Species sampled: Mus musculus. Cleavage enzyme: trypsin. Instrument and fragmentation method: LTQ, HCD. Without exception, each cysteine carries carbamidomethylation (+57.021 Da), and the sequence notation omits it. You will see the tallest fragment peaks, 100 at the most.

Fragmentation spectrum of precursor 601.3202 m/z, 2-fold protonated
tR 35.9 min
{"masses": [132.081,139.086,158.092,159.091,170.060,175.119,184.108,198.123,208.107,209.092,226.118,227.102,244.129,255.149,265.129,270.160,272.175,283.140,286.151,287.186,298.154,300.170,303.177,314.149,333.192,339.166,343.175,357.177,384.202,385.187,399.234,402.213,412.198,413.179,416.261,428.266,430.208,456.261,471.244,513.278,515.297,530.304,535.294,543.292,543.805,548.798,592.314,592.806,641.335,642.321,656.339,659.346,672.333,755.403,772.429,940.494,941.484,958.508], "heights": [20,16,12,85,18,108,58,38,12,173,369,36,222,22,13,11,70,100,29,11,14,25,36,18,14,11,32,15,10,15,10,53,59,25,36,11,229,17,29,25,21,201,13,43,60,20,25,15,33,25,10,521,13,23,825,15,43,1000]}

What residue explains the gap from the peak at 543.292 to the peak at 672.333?
Difference 129.041, in line with glutamate (E) (residue mass 129.043).

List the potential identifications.
DKWIENLQR
Estimated probability: 99%
Other candidates: none in contention

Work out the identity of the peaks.
  958.508 y7
  772.429 y6
  659.346 y5
  226.118 b2-H2O
  430.208 b3
  244.129 b2
  530.304 y4
  175.119 y1
  159.091 immonium W
  272.175 int WI-CO
  543.805 y8^2
  412.198 b3-H2O
  402.213 a3
  543.292 b4
  941.484 y7-NH3
  227.102 b2-NH3
  416.261 y3
  303.177 y2
  641.335 y5-H2O
  471.244 y7-NH3^2
  286.151 y2-NH3
  513.278 y4-NH3
  592.314 precursor-H2O^2
  300.170 int WI
  642.321 y5-NH3
  413.179 b3-NH3
  755.403 y6-NH3
  515.297 a4
  357.177 int IEN
  592.806 precursor-NH3^2
  940.494 y7-H2O
  535.294 y8-NH3^2
  672.333 b5
  158.092 y1-NH3
  428.266 int KWI
  339.166 int IEN-H2O
  399.234 y3-NH3

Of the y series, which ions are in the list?
y1, y2, y3, y4, y5, y6, y7 and y8.

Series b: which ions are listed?
b2, b3, b4 and b5.

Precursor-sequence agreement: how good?
The deviation from the calculated m/z of 601.3198 is +0.6 ppm.

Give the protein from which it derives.
Ras/Rap GTPase-activating protein SynGAP (Syngap1, F6SEU4), residues 240 to 248.